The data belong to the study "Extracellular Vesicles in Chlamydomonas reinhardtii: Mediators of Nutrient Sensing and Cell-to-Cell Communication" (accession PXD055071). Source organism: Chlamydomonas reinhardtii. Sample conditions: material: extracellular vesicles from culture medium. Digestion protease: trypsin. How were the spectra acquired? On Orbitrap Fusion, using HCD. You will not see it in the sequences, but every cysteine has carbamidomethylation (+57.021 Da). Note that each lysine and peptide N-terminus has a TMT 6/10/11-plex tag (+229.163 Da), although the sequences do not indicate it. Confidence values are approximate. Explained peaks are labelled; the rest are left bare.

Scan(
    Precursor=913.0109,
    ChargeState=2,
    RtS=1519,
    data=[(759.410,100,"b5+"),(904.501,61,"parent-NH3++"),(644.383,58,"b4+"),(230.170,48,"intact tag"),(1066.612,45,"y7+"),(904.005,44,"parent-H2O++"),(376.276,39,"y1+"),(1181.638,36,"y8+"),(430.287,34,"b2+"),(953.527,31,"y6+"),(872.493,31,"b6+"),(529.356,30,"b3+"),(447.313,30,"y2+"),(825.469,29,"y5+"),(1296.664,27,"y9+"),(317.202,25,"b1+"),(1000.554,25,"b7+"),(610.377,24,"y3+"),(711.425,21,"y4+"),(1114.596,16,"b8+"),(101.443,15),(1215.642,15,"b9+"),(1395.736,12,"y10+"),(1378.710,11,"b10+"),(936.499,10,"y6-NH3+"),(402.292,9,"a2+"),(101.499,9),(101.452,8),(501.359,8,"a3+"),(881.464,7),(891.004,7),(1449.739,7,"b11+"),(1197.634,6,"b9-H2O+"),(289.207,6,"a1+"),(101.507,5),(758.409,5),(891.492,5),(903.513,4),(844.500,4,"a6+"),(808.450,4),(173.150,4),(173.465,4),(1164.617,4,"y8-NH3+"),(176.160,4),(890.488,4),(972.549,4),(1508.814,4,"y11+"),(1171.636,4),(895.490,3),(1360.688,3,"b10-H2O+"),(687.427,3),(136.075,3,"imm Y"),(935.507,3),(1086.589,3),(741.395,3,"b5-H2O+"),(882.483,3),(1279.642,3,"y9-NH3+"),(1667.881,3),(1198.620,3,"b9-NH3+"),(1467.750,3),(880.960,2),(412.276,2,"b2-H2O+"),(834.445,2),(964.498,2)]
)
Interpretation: SLVDDIQNTYAK [high, 99%]
Modified residues: only the fixed ones | Elemental formula: C75[13C]8H135N17[15N]2O26 | Theoretical neutral mass: 1824.0035 Da | Intensity explained: 88% | Cleavages seen: 11 of 11 | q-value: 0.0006 | Measured neutral mass: 1824.007 Da | Specificity: one end was not made by the enzyme | Stretches of unproven order: none